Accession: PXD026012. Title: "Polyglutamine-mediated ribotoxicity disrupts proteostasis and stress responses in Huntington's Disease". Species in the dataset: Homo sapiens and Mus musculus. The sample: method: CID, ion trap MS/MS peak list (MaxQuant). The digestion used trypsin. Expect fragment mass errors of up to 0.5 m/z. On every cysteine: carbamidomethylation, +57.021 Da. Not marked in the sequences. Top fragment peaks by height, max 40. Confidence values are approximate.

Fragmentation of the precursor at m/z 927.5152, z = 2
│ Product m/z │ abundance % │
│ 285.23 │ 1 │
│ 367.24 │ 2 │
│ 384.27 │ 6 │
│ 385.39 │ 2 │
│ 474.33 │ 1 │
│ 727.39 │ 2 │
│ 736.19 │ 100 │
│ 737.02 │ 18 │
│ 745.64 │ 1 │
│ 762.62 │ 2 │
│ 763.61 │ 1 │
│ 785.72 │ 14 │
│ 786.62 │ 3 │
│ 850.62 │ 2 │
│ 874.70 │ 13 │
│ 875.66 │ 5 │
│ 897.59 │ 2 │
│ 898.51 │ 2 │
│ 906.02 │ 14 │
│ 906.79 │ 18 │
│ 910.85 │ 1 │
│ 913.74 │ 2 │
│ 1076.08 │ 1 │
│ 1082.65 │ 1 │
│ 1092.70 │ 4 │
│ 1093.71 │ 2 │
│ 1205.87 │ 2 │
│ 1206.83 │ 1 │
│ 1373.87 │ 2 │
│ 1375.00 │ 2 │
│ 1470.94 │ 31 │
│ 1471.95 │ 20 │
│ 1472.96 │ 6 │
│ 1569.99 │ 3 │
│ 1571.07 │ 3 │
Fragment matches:
m/z 474.33: y4
m/z 850.62: y7
m/z 1092.70: y9
m/z 1205.87: y10
m/z 1470.94: y13
m/z 736.19: y13++
m/z 1569.99: y14
m/z 785.72: y14++
m/z 384.27: b3
m/z 762.62: b7
m/z 745.64: b7-NH3
m/z 763.61: b7 M+1
m/z 1093.71: y9 M+1
m/z 1206.83: y10 M+1
m/z 1471.95: y13 M+1
m/z 1571.07: y14 M+1
Likeliest peptide: [Carbamyl]-LKVPPAINQFTQALDR (0.35)
Precursor neutral mass: 1853.016 Da